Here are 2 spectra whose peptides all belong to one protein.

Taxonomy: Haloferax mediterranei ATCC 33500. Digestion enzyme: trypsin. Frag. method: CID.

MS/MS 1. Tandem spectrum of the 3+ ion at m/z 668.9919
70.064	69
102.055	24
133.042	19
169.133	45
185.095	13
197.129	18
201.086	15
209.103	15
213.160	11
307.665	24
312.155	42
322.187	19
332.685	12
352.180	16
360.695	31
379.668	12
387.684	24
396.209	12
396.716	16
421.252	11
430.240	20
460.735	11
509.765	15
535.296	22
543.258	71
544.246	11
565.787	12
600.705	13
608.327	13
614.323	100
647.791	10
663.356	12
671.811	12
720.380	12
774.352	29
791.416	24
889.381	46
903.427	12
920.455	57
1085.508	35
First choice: AHIVNQGAEPVDC(cam)PSPASR 0.99
Identified fragments: P immonium (70.064) | E immonium (102.055) | C(cam) immonium (133.042) | internal-PV-CO (169.133) | internal-PV (197.129) | internal-AE (201.086) | b2 (209.103) | internal-IV (213.160) | y6^2 (307.665) | internal-PVD (312.155) | b3 (322.187) | b7-NH3^2 (352.180) | b7^2 (360.695) | y7^2 (387.684) | b8^2 (396.209) | b4 (421.252) | y4 (430.240) | b9^2 (460.735) | b5 (535.296) | y10^2 (543.258) | y6 (614.323) | b6 (663.356) | y13^2 (671.811) | b7 (720.380) | y7 (774.352) | b8 (791.416) | y8 (889.381) | b9-NH3 (903.427) | b9 (920.455) | y10 (1085.508)

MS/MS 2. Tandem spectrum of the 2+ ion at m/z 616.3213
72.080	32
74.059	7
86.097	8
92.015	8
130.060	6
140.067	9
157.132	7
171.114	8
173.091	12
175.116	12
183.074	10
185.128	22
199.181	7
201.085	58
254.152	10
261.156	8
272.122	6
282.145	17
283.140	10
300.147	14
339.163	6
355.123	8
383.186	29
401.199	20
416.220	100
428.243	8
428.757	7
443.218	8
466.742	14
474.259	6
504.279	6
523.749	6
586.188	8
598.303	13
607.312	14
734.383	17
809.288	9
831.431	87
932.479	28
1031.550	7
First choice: EAVTPPYIGER 0.99
Identified fragments: V immonium (72.080) | T immonium (74.059) | L/I immonium (86.097) | a2 (173.091) | y1 (175.116) | b2-H2O (183.074) | b2 (201.085) | b3-H2O (282.145) | b4-H2O (383.186) | b4 (401.199) | y7^2 (416.220) | y8^2 (466.742) | y4 (474.259) | p-H2O^2 (607.312) | y6 (734.383) | y7 (831.431) | y8 (932.479) | y9 (1031.550)

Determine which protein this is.
Tryptophanase (tnaA, I3R0J3).

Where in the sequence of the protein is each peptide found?
AHIVNQGAEPVDCPSPASR (124-142), EAVTPPYIGER (304-314).

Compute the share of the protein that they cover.
Residues covered: 30; residues in the protein: 448; coverage: 7%.